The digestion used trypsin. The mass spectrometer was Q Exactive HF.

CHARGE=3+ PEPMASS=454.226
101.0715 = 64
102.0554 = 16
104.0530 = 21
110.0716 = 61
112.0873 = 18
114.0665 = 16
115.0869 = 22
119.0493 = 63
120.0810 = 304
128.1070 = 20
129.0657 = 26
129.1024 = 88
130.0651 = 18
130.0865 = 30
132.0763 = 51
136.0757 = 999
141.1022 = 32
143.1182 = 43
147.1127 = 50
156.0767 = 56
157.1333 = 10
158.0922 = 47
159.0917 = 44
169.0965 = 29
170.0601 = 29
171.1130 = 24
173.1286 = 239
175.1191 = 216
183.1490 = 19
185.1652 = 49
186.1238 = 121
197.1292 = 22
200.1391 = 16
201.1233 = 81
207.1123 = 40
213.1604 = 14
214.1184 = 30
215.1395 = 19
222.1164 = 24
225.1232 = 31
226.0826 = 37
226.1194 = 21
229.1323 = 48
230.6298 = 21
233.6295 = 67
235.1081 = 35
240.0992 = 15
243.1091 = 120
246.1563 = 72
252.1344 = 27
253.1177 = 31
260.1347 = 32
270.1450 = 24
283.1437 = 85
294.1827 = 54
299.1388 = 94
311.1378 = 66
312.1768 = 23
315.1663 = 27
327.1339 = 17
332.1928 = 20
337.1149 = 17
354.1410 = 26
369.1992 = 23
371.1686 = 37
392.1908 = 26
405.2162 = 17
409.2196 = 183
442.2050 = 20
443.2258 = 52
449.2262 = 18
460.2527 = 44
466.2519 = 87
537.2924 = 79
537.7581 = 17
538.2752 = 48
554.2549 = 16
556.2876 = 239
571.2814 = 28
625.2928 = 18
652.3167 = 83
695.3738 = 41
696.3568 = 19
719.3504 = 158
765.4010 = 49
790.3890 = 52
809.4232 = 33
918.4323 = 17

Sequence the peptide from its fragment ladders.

The precursor has m/z 454.226 and charge 3+, which gives a neutral mass of 1359.656 Da.

y series, C-terminal residue first, counted from water plus a proton (19.018):
y1 175.1191: +156.1013 = R
y2 246.1563: +71.0372 = A
y3 409.2196: +163.0633 = Y
y4 556.2876: +147.0680 = F
y5 719.3504: +163.0628 = Y
y6 790.3890: +71.0386 = A
From the last y ion to the whole peptide (MH+): 570.27 = an unread stretch

From the N-terminus, the b series, with one proton (1.007) as its origin:
b2 201.1233: +200.1160 = a gap that fits L/I + S, or T + V (order open)
b3 315.1663: +114.0430 = N
b4 443.2258: +128.0595 = Q
b5 571.2814: +128.0556 = Q

Combined: {200.1160}NQQAYFYAR. These steps give only the mass of each gap.

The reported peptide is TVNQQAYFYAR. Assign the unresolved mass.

200.1160: TV, 200.116 by calculation
Peptide mass: 1359.657 Da (calculated).

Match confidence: near certain
Annotation: 101.07 imm Q, 112.09 imm R-NH3, 120.08 imm F, 136.08 imm Y, 158.09 y1-NH3, 173.13 a2, 175.12 y1, 186.12 internal VN-CO, 201.12 b2, 207.11 internal AY-CO, 214.12 internal VN, 229.13 y2-NH3, 235.11 internal AY, 243.11 internal NQ, 246.16 y2, 283.14 internal YF-CO, 311.14 internal YF, 315.17 b3, 371.17 internal NQQ, 392.19 y3-NH3, 409.22 y3, 442.21 internal NQQA, 443.23 b4, 538.28 y4-H2O, 554.25 b5-NH3, 556.29 y4, 571.28 b5, 625.29 b6-NH3, 719.35 y5, 790.39 y6